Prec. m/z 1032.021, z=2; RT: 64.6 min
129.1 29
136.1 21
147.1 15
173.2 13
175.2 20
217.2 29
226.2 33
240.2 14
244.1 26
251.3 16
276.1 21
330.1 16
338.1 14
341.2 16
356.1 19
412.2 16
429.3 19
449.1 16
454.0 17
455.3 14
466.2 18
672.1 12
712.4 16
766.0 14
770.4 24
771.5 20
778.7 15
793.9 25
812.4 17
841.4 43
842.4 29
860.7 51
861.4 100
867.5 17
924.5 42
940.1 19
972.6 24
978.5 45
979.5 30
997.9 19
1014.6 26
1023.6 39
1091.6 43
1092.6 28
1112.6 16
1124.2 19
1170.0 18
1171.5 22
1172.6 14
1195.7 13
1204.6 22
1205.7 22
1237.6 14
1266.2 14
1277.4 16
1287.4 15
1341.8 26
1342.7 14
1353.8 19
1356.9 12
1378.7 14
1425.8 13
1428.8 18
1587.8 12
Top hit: SELFGTSHLIHEFVQYR
Assignment confidence: 99%
Bonds covered: 12 of 16
Stretches of unproven order: S1-E2, G5-T6, H8-L9, F13-V14
Assigned peaks: y1 = 175.2 | y2 = 338.1 | y3 = 466.2 | y5 = 712.4 | y6 = 841.4 | y7 = 978.5 | y8 = 1091.6 | y10 = 1341.8 | y11 = 1428.8 | y13²⁺ = 793.9 | y14²⁺ = 867.5 | b2 = 217.2 | b3 = 330.1 | b9 = 972.6 | y3-NH3 or a4 = 449.1 | y9 or b11-H2O = 1204.6 | Y immonium = 136.1 | y6 iso1 = 842.4 | y7 iso1 = 979.5 | y8 iso1 = 1092.6 | y10 iso1 = 1342.7

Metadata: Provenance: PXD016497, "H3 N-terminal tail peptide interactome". Organism(s): Xenopus laevis. Experimental condition: material: egg extract; extract: biotinylated H3.3 N-terminal tail peptide pull-down, streptavidin beads. The peptides result from digestion with trypsin. Instrument: Orbitrap Fusion (fragmentation by HCD). Expect fragment mass errors of up to 0.5 m/z.